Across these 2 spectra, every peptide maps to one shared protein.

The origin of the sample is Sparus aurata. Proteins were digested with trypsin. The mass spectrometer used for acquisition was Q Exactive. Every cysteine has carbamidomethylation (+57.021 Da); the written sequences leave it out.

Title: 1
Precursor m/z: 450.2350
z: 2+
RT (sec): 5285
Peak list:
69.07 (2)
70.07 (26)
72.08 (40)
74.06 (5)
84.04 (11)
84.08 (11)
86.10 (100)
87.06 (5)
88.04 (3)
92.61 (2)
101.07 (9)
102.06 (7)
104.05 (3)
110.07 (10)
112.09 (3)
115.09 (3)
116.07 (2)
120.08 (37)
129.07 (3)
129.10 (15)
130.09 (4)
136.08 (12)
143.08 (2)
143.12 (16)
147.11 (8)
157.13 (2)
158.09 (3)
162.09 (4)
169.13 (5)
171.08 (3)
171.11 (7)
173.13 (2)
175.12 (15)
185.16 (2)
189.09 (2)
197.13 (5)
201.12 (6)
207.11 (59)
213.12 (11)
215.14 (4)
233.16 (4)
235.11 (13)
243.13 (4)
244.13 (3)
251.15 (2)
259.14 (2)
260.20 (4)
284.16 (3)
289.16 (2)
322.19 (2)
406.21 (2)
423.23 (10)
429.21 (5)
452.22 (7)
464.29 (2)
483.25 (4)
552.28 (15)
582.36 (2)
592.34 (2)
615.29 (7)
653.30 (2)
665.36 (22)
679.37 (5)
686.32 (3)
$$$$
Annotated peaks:
- 175.12: y1 +R
- 423.23: y3 +FT
- 552.28: y4 +E
- 665.36: y5 +L
- 235.11: b2 +SF
- 158.09: y1-NH3
- 259.14: y2-NH3
- 406.21: y3-NH3
- 207.11: a2
- 215.14: internal LE-CO
- 243.13: internal LE
- 74.06: immonium T
- 84.04: immonium E-H2O
- 86.10: immonium L/I
- 102.06: immonium E
- 112.09: immonium R-NH3
- 120.08: immonium F
Assignment: SFLEFTR, 95%

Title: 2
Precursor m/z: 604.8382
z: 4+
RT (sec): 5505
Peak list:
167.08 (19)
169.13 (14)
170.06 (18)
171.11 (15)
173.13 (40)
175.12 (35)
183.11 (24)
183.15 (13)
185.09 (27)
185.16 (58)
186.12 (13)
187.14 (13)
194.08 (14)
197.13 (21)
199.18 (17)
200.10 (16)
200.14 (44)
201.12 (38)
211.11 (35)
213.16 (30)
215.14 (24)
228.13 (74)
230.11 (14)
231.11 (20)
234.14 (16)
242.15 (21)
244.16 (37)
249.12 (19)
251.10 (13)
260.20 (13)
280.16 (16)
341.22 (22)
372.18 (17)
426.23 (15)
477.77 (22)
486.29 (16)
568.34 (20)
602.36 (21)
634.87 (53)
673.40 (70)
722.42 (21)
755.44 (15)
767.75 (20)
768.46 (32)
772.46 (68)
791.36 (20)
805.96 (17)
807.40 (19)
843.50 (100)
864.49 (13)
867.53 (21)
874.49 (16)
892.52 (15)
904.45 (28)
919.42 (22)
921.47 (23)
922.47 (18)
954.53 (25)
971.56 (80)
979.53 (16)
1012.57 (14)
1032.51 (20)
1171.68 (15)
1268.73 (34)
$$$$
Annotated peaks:
- 602.36: y5
- 673.40: y6 +A
- 772.46: y7 +V
- 843.50: y8 +A
- 971.56: y9 +Q
- 486.29: y9++
- 1171.68: y11 +SI
- 1268.73: y12 +P
- 634.87: y12++
- 755.44: y15++ +GAL
- 805.96: y16++ +T
- 874.49: y17++ +H
- 228.13: b2 +VQ
- 954.53: y9-NH3
- 477.77: y9-NH3++
- 211.11: b2-NH3
- 200.14: a2
- 167.08: internal PS-H2O
- 171.11: internal AV
- 173.13: internal SI-CO
- 183.11: internal SI-H2O
- 185.09: internal PS
- 200.10: internal QA
- 201.12: internal SI
- 230.11: internal TGA
- 242.15: internal IQ
- 426.23: internal PSIQ
Assignment: VQQAELHTGALPSIQAVALRGEK, 99%

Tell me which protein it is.
acetyl-CoA carboxylase (ACACA, A0A671UZ66).